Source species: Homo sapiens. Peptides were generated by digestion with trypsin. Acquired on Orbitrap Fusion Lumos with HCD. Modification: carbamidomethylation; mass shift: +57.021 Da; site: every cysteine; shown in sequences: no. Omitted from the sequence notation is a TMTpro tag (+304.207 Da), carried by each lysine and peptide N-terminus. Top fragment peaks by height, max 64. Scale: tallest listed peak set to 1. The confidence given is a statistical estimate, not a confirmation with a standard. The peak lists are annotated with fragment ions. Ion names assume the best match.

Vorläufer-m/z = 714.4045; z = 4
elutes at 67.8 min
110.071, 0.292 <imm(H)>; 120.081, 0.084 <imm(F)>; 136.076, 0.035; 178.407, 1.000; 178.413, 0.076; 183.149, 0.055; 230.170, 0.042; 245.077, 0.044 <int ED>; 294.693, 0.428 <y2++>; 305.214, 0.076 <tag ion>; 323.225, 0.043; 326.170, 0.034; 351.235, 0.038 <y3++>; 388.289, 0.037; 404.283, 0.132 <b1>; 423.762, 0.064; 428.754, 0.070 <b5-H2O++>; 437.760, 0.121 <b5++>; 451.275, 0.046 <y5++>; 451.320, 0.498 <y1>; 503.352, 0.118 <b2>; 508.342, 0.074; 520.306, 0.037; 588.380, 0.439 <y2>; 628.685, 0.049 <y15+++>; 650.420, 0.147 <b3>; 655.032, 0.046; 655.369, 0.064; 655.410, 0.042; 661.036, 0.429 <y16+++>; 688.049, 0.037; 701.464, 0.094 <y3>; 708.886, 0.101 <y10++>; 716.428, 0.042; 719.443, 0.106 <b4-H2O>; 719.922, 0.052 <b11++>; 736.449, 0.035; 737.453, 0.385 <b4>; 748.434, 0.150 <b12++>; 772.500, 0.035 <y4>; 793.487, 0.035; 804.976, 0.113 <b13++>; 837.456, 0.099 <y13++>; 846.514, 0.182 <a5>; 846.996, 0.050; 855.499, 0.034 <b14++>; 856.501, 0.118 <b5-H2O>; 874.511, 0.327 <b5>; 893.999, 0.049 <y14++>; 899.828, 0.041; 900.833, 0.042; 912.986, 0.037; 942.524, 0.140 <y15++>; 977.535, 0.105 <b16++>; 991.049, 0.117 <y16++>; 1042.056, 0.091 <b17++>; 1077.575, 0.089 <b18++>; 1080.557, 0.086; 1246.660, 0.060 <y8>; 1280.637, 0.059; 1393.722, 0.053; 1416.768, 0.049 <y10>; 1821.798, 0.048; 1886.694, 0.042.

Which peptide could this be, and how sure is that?
  VVFSHPPIGTVGLTEDEAIHK - 99%